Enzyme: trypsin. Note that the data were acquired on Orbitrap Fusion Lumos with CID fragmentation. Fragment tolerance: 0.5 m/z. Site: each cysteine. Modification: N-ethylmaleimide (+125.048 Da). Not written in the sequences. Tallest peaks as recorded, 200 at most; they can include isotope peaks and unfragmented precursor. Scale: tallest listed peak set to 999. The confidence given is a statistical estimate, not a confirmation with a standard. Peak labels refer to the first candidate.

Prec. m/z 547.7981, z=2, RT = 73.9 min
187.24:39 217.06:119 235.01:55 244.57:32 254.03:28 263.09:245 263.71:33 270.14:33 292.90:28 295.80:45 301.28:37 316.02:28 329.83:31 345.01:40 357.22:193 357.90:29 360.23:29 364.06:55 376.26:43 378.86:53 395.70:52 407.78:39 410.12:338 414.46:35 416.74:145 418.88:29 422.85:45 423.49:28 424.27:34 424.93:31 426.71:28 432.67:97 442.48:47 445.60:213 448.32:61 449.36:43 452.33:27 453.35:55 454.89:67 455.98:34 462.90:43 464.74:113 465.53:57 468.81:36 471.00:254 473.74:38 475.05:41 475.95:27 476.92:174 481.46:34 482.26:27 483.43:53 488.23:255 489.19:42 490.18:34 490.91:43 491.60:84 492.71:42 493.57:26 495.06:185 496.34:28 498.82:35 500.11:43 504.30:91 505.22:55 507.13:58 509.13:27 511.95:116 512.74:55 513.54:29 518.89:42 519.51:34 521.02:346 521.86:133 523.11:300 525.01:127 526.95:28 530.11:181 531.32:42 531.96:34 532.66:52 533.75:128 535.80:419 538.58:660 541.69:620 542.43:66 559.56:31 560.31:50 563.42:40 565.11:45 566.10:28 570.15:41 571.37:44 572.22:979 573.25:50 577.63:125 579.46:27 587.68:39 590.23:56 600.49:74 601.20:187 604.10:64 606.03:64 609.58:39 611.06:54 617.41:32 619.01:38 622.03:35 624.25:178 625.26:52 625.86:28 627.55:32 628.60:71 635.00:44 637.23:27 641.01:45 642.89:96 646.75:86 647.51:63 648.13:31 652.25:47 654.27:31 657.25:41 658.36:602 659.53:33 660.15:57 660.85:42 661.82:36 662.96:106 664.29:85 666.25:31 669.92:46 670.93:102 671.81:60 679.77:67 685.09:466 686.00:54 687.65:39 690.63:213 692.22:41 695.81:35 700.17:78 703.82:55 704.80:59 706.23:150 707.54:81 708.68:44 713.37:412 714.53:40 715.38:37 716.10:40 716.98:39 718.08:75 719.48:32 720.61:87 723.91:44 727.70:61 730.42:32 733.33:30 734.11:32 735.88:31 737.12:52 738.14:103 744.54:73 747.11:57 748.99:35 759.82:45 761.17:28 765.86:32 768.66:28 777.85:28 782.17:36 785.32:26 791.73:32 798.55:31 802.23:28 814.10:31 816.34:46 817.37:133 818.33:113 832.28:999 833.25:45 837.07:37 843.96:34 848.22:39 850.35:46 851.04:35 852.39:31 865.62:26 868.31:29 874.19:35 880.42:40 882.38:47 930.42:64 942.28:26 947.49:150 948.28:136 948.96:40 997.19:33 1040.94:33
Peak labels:
357.22 → y3
471.00 → y4
572.22 → y5
685.09 → y6
832.28 → y7
416.74 → y7^2
947.49 → y8
263.09 → b2
410.12 → b3
523.11 → b4
624.25 → b5
738.14 → b6
817.37 → b7-H2O
538.58 → p-H2O^2
573.25 → y5 13C
625.26 → b5 13C
686.00 → y6 13C
833.25 → y7 13C
ID: FDFITNPIK (prob. 99%)
Precursor error: +0.8 ppm | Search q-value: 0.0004 | Precursor neutral mass: 1093.582 Da